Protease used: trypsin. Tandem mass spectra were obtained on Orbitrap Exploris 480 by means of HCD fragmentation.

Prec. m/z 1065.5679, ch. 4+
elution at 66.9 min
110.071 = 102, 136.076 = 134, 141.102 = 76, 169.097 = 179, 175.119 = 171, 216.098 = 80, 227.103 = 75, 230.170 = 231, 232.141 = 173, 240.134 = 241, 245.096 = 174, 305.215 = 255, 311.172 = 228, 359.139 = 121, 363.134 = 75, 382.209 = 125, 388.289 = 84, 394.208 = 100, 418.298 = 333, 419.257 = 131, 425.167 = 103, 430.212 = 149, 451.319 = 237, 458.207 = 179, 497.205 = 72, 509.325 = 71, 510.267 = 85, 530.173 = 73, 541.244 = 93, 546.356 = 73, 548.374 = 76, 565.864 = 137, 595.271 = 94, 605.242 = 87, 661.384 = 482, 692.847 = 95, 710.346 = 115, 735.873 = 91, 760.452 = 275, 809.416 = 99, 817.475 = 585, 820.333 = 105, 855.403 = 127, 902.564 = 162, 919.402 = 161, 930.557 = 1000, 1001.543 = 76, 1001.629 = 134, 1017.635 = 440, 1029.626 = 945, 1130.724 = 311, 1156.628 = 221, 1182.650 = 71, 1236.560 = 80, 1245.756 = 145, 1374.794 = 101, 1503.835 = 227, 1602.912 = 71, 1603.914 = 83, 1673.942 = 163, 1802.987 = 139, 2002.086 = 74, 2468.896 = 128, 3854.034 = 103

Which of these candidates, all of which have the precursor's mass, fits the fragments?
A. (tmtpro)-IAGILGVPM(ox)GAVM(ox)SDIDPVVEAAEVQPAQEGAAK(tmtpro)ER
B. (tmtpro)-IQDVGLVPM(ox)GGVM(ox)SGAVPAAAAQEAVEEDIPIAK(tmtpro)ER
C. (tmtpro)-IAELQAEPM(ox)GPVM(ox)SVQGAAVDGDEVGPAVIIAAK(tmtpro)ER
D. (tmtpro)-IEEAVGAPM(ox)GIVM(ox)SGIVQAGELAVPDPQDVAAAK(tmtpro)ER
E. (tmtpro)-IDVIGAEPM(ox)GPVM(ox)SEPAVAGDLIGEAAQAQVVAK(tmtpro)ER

Option B. The b and y ions that match come to 3 for A, 21 for B, 3 for C, 3 for D and 4 for E.

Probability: 99%
Fragment ions:
930.557 → b6
1029.626 → b7
817.475 → b5
661.384 → b3
1017.635 → y6
418.298 → b1
1130.724 → y7
760.452 → b4
305.215 → whole tag
240.134 → internal-PAA
311.172 → internal-PAAA
1503.835 → y10
1156.628 → y19(2+)
169.097 → internal-PA
458.207 → internal-PM(ox)GGV
245.096 → internal-PM(ox)
175.119 → y1
1673.942 → y12
902.564 → a6
1245.756 → y8
1802.987 → y13
565.864 → y7(2+)
1001.629 → a7
382.209 → internal-PAAAA
359.139 → internal-PM(ox)GG
1374.794 → y9
605.242 → internal-PM(ox)GGVM(ox)
510.267 → internal-PAAAAQ
1603.914 → y11 M+1
216.098 → internal-SGA
1001.543 → y15(2+)
141.102 → internal-PA-CO
363.134 → internal-M(ox)SGA
2002.086 → y15
546.356 → b2
1602.912 → y11
509.325 → y6(2+)